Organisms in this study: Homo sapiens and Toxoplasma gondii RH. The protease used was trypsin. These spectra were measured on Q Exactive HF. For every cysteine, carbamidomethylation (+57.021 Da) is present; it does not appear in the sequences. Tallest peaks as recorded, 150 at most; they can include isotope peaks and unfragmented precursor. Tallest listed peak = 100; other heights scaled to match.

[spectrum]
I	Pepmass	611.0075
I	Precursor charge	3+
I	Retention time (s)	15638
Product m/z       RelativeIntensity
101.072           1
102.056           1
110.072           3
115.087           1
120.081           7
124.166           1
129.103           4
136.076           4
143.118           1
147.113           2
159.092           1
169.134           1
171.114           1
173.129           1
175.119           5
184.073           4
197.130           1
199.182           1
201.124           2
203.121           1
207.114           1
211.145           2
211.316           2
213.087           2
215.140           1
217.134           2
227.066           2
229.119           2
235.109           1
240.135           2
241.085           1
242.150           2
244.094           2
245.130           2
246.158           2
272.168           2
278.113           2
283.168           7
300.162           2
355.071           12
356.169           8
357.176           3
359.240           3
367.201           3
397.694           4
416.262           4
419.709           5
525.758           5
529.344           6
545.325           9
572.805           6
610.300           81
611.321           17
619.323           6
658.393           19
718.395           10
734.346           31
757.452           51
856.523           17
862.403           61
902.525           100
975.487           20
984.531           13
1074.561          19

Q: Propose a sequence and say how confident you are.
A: RLADYDQLVVEIAGLR (prob. 98%)

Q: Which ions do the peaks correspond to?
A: 101.072 -> imm. Q | 102.056 -> imm. E | 136.076 -> imm. Y | 143.118 -> internal GL-CO | 171.114 -> internal GL | 175.119 -> y1 | 201.124 -> internal VE-CO | 229.119 -> internal VE | 242.150 -> internal QL | 244.094 -> internal DQ | 357.176 -> internal DQL | 416.262 -> y4 | 529.344 -> y5 | 619.323 -> b5 | 658.393 -> y6 | 734.346 -> b6 | 757.452 -> y7 | 856.523 -> y8 | 862.403 -> b7 | 975.487 -> b8 | 1074.561 -> b9

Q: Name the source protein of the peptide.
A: E3 ubiquitin protein ligase (BN1205_037050, B6KSW5, Toxoplasma gondii), residues 743 to 758.

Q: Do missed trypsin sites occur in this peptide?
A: 1: after R1.